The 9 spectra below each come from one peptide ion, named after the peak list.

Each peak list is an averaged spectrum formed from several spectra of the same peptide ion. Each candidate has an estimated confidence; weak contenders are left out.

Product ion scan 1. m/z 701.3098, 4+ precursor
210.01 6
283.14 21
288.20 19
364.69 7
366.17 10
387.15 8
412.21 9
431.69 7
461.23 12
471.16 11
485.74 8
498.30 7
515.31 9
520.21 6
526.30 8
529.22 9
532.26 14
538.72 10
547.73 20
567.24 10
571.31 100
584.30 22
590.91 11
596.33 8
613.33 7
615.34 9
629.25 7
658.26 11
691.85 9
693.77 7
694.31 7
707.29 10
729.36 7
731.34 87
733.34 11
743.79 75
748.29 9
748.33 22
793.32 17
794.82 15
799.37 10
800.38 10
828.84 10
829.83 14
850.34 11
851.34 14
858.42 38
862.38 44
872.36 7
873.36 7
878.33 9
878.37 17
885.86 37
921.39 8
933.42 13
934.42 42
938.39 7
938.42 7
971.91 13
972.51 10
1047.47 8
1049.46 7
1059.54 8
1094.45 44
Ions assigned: y2 +LR 288.20, y5 +PAD 571.31, y6 +C[Carbamidomethyl] 731.34, y6++ 366.17, y7 +M 862.38, y7++ 431.69, y8 +A 933.42, y9 +N 1047.47, b5 412.21, b15++ 707.29, b18++ +AGD 828.84, b19++ +V 878.37, b12-NH3 1094.45, b12-NH3++ 547.73, DC[Carbamidomethyl]RP internal 529.22
Ranked matches: {"VAPSGGGGDC[Carbamidomethyl]RPAAC[Carbamidomethyl]AGDVNAMC[Carbamidomethyl]PADLR": 0.90}

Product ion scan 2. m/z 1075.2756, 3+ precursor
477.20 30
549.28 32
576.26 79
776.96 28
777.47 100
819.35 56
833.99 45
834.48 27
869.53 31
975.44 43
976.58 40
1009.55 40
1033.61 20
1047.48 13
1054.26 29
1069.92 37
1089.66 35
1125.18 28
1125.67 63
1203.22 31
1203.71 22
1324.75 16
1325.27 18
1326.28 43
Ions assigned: y15++ 776.96, y16++ +N 833.99, y17++ +A 869.53, y19++ +TI 976.58, y21++ +LI 1089.66, y22++ +A 1125.18, y24++ +GV 1203.22, y27++ +GAD 1324.75, b4 477.20, b5 +V 576.26, b8 +GAD 819.35, b10 +GV 975.44, y16++ isotope 834.48, y22++ isotope 1125.67, y24++ isotope 1203.71, y27++ isotope 1325.27
Ranked matches: {"VTM[Oxidation]EVGADGVALITIANPPVNALHPIIIAGLK": 0.90}

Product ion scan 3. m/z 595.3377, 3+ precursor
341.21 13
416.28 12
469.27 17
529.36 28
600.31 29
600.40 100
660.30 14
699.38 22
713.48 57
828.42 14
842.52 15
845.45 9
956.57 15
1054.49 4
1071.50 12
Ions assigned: y4 416.28, y5 +L 529.36, y6 +A 600.40, y7 +I 713.48, y8 +E 842.52, y9 +N 956.57, b3 +VIQ 341.21, b4 +Q 469.27, b5 +M 600.31, b6 +V 699.38, b7 +E 828.42, b9 +NE 1071.50, b9-NH3 1054.49
Ranked matches: {"VIQQMVENEIALGVLK": 0.99}

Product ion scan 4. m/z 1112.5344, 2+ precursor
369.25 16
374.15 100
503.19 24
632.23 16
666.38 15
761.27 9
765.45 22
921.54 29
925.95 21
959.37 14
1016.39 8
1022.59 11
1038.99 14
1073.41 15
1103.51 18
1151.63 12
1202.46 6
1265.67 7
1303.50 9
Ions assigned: y3 +PEE 374.15, y4 +E 503.19, y5 +E 632.23, y6 +E 761.27, y8 +PT 959.37, y9 +G 1016.39, y10 +G 1073.41, y11 +E 1202.46, y12 +T 1303.50, b3 +VLR 369.25, b6 +PAE 666.38, b7 +V 765.45, b9 +GV 921.54, b10 +T 1022.59, b11 +E 1151.63, b13 +GG 1265.67, b18++ 925.95, b20++ +PE 1038.99, precursor-H2O++ 1103.51
Ranked matches: {"VLRPAEVGVTEGGPTEEEPEE": 0.99}

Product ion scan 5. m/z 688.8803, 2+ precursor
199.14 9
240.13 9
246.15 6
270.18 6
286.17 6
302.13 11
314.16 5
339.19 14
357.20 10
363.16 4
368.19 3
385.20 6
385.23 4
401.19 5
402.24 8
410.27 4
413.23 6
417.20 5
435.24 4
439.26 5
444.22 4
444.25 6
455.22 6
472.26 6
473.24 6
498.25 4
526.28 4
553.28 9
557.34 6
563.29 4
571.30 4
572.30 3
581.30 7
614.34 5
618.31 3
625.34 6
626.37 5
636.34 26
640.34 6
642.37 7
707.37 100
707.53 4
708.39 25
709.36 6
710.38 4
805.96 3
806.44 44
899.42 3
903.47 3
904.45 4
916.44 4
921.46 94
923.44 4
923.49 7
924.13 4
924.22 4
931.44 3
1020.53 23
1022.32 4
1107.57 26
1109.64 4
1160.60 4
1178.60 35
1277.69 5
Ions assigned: y2 +AR 246.15, y4 +GV 402.24, y6 +SF 636.34, y7 +A 707.37, y8 +V 806.44, y9 +D 921.46, y10 +V 1020.53, y11 +S 1107.57, y12 +A 1178.60, b2 +VV 199.14, b3 +A 270.18, b4 +S 357.20, b6 +VD 571.30, y9-H2O 903.47, y9-NH3 904.45, y12-H2O 1160.60, y12-NH3++ 581.30, b4-H2O 339.19, b6-H2O 553.28, SVD internal 302.13, VDV internal 314.16, ASFG internal 363.16, SVDV internal 401.19, y7 isotope 708.39
Ranked matches: {"VVASVDVASFGVAR": 0.99}

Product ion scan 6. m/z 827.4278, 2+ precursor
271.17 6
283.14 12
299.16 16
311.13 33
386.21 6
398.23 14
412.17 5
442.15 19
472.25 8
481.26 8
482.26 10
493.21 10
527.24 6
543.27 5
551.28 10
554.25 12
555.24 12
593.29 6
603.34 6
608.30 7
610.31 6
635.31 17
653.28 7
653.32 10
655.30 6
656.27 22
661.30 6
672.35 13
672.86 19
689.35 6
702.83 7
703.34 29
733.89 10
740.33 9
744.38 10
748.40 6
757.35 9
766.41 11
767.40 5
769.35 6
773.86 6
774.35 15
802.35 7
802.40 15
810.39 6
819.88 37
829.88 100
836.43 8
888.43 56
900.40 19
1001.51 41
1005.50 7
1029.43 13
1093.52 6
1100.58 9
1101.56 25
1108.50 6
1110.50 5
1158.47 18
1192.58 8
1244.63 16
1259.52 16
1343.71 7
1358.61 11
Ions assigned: y8 744.38, y10 +SG 888.43, y11 +L 1001.51, y12 +V 1100.58, y14 +GS 1244.63, y15 +V 1343.71, y15++ 672.35, b2 +YF 311.13, b5 +VGS 554.25, b6 +V 653.32, b7 +L 766.41, b6-H2O 635.31, b7-H2O 748.40, b12-H2O 1093.52, b13-H2O 1192.58, a2 283.14, y15++ isotope 672.86
Ranked matches: {"YFVGSVLSGGGSVPAEK": 0.90}

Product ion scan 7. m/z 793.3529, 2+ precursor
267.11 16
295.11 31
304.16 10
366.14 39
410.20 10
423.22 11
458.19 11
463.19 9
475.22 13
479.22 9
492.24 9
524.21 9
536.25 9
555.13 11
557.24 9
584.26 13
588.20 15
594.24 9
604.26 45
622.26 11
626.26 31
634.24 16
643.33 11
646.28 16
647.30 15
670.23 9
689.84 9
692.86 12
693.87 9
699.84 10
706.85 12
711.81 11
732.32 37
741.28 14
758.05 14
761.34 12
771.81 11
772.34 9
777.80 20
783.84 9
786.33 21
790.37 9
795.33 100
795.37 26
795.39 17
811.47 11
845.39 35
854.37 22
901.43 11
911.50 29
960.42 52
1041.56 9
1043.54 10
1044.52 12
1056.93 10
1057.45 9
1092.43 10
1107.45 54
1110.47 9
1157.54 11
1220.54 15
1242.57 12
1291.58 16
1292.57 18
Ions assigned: y2 +ER 304.16, y4 +GN 475.22, y5 +E 604.26, y6 +Q 732.32, y7 +L 845.39, y7++ 423.22, y8 +D 960.42, y9 +M[Oxidation] 1107.45, y10 +L 1220.54, y11 +A 1291.58, y11++ 646.28, y12++ +M 711.81, b2 +YM 295.11, b3 +A 366.14, b4 +L 479.22, b5 +M[Oxidation] 626.26, b6 +D 741.28, b7 +L 854.37, y4-NH3 458.19, b7-CH4SO 790.37, a2 267.11, precursor-CH4SO++ 761.34, MALM[Oxidation] internal 463.19, y11 isotope 1292.57
Ranked matches: {"YMALM[Oxidation]DLQEGNER": 0.99}

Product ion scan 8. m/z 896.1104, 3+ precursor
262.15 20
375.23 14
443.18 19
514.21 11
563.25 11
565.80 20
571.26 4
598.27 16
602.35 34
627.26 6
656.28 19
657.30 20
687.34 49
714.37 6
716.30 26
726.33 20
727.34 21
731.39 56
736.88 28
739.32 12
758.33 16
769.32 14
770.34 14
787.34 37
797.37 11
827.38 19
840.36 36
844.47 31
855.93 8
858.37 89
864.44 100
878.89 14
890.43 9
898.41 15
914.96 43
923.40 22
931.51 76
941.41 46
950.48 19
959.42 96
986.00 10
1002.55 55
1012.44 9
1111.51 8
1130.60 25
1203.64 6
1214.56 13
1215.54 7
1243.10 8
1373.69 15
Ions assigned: y2 +SR 262.15, y3 +L 375.23, y5 +NL 602.35, y6 +E 731.39, y7 +L 844.47, y8 +S 931.51, y9 +A 1002.55, y10 +Q 1130.60, y10++ 565.80, y13 +N[Deamidated]GA 1373.69, y13++ 687.34, y14++ +V 736.88, y17++ +PSA 864.44, y18++ +T 914.96, y19++ +A 950.48, y20++ +A 986.00, b7 716.30, b8 +A 787.34, b9 +A 858.37, b10 +T 959.42, y6-NH3 714.37, y17-NH3++ 855.93, b6-H2O 627.26, b8-H2O 769.32, b9-H2O 840.36, b10-H2O 941.41, precursor-NH3+++ 890.43, PSEEA internal 514.21, b8-H2O isotope 770.34
Ranked matches: {"TTPSEEAAATPSAVN[Deamidated]GAQASLENLLSR": 0.99}

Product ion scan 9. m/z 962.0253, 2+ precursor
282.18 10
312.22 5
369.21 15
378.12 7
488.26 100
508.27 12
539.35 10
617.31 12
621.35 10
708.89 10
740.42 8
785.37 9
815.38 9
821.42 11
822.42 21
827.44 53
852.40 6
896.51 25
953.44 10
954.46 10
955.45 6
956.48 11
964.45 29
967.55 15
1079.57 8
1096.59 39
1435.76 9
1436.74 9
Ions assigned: y5 488.26, y6 +E 617.31, y8 +PL 827.44, y9 +E 956.48, b3 +VIV 312.22, b5 +LN 539.35, b8 +GGS 740.42, b10 +GV 896.51, b11 +A 967.55, b12 +E 1096.59, b15 +PLE 1435.76, PAL internal 282.18, PALS internal 369.21, PLEPA internal 508.27, PLEPAL internal 621.35, b15 isotope 1436.74
Ranked matches: {"VIVLNGGSGVAEPLEPALST": 0.90}

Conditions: Species of origin: Zea mays. The fragments were produced by CID.